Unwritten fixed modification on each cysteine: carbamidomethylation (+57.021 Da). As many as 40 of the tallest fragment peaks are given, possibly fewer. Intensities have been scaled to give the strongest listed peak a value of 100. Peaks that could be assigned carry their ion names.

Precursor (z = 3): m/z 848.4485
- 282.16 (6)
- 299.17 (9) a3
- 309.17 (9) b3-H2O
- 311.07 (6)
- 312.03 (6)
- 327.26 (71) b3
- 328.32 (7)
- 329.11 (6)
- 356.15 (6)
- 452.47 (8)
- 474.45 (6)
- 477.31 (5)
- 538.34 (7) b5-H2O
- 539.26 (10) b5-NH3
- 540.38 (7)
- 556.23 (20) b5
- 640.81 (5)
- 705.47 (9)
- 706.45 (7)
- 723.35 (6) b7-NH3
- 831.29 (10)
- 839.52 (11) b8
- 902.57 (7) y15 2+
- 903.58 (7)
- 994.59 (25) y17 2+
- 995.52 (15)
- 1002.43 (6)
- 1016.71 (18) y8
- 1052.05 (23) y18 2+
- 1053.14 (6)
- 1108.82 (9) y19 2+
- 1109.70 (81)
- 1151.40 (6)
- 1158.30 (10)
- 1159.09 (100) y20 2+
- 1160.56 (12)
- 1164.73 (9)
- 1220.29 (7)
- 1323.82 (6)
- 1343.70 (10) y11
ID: NIVNDPSVVFDDIVTNEQIQKR
Certainty: fairly high, 90%
Modifications: none
Elemental formula: C110H179N31O38
Monoisotopic mass: 2542.3027 Da
Share of listed intensity explained: 56%
Protein match: Ribonucleoside-diphosphate reductase 1 subunit beta (nrdB, P69925)
Observed mass: 2542.324 Da
Order taken from the database: N1-I2, P6-S7, V9-D11, D12-V14, T15-R22

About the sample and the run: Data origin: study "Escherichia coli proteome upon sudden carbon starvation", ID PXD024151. The sample under study is from Escherichia coli. Cleaved with trypsin. Fragmentation by CID; spectra measured on LTQ Orbitrap Elite. MS2 resolution: low (0.5 m/z tolerance).